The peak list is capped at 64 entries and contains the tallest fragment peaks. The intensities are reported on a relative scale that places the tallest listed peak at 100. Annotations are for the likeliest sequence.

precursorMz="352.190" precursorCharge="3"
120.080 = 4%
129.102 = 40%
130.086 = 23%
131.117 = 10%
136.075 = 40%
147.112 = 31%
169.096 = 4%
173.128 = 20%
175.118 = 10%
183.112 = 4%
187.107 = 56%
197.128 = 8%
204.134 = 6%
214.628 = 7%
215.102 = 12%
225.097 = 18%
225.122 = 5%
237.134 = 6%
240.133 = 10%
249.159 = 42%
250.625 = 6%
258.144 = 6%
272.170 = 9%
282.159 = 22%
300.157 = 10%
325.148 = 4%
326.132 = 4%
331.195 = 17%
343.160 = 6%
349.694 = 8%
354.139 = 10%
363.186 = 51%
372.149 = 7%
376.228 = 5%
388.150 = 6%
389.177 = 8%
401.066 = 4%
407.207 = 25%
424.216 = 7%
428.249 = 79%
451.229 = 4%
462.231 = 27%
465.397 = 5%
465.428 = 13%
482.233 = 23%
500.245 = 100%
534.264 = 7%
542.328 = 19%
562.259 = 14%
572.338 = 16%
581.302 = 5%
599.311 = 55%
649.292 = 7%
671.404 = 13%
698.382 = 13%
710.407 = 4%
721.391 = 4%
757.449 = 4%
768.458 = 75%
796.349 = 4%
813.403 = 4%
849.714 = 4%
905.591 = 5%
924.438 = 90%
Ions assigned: 500.245: y4; 924.438: y8-NH3; 187.107: internal-DV-CO; 599.311: y5; 363.186: y3; 129.102: y1-H2O; 147.112: y1; 462.231: y8-H2O++; 407.207: y7++; 482.233: y4-H2O; 130.086: y1-NH3; 225.097: internal-HS; 698.382: y6; 215.102: internal-DV; 300.157: y5++; 354.139: internal-HSE; 349.694: y6++; 343.160: internal-QDV; 237.134: internal-VH; 250.625: y4++; 258.144: y2-H2O; 225.122: b2-NH3; 581.302: y5-H2O; 451.229: internal-DVVH; 813.403: y7
Assignment: LQDVVHSEK
Confidence in the match: confident
Alternatives: none in contention
Formula: C45H75N13O16
Monoisotopic mass: 1053.5455 Da
Explained intensity: 54%
Order taken from the database: L1-Q2, S7-E8

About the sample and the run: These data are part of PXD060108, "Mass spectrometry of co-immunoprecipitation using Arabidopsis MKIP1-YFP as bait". Species sampled: Arabidopsis thaliana. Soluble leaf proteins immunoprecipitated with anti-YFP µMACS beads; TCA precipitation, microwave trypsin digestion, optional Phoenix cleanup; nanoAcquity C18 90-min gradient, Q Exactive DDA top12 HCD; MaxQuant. The protease here was trypsin. The data come from Q Exactive. Processing: isotope clusters collapsed and converted to charge 1; other peaks left as measured.